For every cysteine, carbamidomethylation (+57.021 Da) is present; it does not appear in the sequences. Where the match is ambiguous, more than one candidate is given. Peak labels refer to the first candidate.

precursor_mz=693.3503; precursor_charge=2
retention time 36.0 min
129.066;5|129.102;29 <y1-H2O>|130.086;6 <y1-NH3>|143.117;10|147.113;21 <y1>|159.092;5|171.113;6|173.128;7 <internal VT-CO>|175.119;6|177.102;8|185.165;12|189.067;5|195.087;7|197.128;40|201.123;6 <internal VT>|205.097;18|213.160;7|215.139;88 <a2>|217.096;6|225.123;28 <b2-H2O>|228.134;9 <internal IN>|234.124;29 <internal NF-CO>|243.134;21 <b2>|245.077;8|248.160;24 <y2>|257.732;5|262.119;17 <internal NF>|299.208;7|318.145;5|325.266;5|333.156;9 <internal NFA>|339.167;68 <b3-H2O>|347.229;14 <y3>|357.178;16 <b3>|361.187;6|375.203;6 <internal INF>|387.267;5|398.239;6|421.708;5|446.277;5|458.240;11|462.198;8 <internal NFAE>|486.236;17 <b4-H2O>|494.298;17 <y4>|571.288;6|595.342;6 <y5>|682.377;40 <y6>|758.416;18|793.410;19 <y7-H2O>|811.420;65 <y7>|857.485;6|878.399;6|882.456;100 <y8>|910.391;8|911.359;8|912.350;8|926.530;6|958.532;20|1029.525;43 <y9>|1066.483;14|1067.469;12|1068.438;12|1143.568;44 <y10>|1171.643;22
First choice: EINFAESTFVTK [99%]
Mods: none | Chemical formula: C63H96N14O21 | Theoretical neutral mass: 1384.6874 Da | Error: -1.0 ppm | Share of listed intensity explained: 68% | Backbone bonds with an ion: 10 of 11 | Organism: Flavobacterium johnsoniae | Order not shown by the fragments: E1-I2

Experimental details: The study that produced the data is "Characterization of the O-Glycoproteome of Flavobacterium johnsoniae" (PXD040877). Sample from Flavobacterium johnsoniae UW101. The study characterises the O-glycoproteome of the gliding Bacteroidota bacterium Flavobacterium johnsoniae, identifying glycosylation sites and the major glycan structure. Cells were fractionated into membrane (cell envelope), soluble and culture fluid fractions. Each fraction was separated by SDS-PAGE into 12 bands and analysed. Conditions of this sample: strain: UW101; extract: SDS-PAGE gel bands, trypsin digest. The sample was digested using trypsin. Instrument = Orbitrap Fusion Lumos.